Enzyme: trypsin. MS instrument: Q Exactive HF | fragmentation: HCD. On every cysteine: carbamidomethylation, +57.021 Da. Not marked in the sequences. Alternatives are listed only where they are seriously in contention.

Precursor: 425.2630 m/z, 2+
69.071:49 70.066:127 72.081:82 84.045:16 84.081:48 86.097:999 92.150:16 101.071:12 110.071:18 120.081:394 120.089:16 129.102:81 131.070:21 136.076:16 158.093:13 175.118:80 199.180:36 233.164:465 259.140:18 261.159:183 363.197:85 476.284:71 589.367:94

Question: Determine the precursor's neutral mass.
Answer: 848.511 Da, i.e. (m/z − 1.00728) × 2.

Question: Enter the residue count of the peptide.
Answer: 7 residues in total.

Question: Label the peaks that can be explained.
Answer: 175.118 = y1, 363.197 = y3, 476.284 = y4, 589.367 = y5, 261.159 = b2, 158.093 = y1-NH3, 259.140 = y2-NH3, 233.164 = a2, 86.097 = imm. L/I, 120.081 = imm. F

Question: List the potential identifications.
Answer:
* IFLLSTR, probable